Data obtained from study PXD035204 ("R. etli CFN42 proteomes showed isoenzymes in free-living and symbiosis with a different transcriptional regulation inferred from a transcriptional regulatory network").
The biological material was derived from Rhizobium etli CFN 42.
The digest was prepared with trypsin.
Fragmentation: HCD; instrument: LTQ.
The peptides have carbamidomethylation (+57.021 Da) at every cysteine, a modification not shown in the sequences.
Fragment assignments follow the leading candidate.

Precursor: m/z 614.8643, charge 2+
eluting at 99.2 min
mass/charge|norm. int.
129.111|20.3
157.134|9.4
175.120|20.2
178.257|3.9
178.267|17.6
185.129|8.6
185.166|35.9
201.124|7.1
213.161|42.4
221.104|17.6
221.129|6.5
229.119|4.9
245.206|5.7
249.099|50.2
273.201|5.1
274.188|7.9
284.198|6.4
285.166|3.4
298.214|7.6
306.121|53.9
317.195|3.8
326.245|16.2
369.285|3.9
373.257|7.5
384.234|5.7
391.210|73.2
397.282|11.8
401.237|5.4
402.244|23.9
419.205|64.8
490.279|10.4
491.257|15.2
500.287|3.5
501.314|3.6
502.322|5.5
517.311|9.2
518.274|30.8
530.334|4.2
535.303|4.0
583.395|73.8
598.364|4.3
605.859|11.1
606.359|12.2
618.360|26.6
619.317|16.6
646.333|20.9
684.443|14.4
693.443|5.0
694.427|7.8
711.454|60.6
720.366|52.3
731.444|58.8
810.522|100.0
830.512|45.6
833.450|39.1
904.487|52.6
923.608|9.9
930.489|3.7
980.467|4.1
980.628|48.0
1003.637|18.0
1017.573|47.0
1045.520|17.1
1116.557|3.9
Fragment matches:
y1 175.120
y2 274.188
y3 373.257
y5 583.395
y6 711.454
y7 810.522
y8 923.608
y9 980.628
b2 249.099
b3 306.121
b4 419.205
b5 518.274
b6 646.333
y6-NH3 694.427
a2 221.104
a4 391.210
a5 490.279
parent-H2O(2+) 605.859
parent-H2O(2+) M+1 606.359
Peptide matches:
  [-17.0265]-QHGIVQPIVVR, probability 0.99
Elemental formula: C56H93N17O14; Theoretical neutral mass: 1227.7088 Da; Share of listed intensity explained: 49%; Cleavages seen: 8 of 10; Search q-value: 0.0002; Neutral mass: 1227.714 Da; Residues whose order the peaks leave open: Q1-H2, P7-I8
Likely interfering peptide: VLLALTQAGTSR (2+, m/z 615.37): b2 213.161, b3 326.245, b4 397.282, y5 491.257, y6 619.317, y7 720.366, y8 833.450, y9 904.487, y10 1017.573